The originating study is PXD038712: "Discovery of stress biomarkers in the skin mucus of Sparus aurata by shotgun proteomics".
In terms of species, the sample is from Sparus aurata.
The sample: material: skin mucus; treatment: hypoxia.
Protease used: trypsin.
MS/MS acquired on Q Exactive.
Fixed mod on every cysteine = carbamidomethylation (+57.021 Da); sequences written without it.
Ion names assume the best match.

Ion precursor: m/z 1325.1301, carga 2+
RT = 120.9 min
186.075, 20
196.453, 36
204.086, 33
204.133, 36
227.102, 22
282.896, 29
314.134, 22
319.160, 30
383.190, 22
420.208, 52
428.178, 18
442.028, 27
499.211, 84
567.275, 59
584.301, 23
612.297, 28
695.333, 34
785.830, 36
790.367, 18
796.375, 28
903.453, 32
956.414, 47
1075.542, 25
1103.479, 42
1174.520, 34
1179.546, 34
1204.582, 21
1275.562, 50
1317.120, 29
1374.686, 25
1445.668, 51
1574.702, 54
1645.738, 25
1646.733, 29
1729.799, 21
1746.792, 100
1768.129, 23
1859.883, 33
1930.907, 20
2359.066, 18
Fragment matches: 204.133: y2 +GK | 319.160: y3 +D | 420.208: y4 +T | 567.275: y5 +F | 695.333: y6 +Q | 796.375: y7 +T | 956.414: y8 +C | 1103.479: y9 +F | 1174.520: y10 +A | 1275.562: y11 +T | 1445.668: y13 +GI | 1574.702: y14 +E | 1645.738: y15 +A | 1746.792: y16 +T | 1859.883: y17 +I | 1930.907: y18 +A | 1179.546: y22(2+) | 790.367: b7 | 903.453: b8 +I | 1075.542: b10 +TA | 1204.582: b11 +E | 1374.686: b13 +GI | 227.102: int. PE | 314.134: int. PES | 428.178: int. PESN | 499.211: int. PESNA | 612.297: int. PESNAI | 1646.733: y15 iso1
Possible peptides:
1) YKPESNAITAEGITAFCTQFTDGK, probability 0.99
Modified residues: only the fixed ones | Share of listed intensity explained: 77% | Backbone bonds with an ion: 17 of 23 | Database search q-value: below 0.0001 | Protein match: Protein disulfide-isomerase (P4HB, A0A671TNP4) | Residues: 325-348 | Residues the ladder does not order: Y1-K2, P3-N6, G12-I13, G23-K24